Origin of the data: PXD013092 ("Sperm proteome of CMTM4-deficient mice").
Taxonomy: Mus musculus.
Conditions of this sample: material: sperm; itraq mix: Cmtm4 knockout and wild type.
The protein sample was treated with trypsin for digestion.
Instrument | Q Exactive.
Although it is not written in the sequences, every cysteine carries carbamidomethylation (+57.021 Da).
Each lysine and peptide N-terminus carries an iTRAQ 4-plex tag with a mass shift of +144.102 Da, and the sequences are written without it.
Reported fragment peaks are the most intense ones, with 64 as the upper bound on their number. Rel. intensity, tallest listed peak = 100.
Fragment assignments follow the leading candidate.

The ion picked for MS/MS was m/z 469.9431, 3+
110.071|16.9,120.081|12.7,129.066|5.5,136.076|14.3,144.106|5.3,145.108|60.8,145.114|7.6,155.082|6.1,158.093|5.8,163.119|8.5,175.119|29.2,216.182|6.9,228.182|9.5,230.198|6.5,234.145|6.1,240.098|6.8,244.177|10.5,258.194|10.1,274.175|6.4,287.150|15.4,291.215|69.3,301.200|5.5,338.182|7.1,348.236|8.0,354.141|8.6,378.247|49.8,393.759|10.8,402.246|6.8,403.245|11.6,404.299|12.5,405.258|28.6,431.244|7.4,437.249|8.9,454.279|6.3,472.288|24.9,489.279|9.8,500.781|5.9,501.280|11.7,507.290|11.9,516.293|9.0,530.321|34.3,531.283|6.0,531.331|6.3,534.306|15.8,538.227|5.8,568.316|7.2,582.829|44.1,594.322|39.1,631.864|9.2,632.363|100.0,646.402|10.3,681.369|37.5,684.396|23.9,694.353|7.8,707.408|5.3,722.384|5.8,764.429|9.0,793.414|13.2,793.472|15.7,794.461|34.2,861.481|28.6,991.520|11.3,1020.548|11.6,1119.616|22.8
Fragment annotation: 291.215 y_1; 145.108 whole tag; 378.247 y_2; 582.829 y_9++; 594.322 y_4; 530.321 b_3-NH3; 861.481 y_7; 684.396 b_5-NH3; 120.081 Imm-F; 507.290 y_3; 244.177 b_1; 489.279 y_3-H2O; 764.429 y_6; 431.244 y_7++; 216.182 a_1; 274.175 b_3++; 500.781 y_8-NH3++; 707.408 y_5
Peptide: VFRPGLSESK
Confidence: 99%
Could also be: nothing close
Formula: C58[13C]6H106N16[15N]2O17; Monoisotopic mass: 1406.8125 Da; Share of listed intensity explained: 41%; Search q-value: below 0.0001; Taxon: Mus musculus; Stretches of unproven order: F2-R3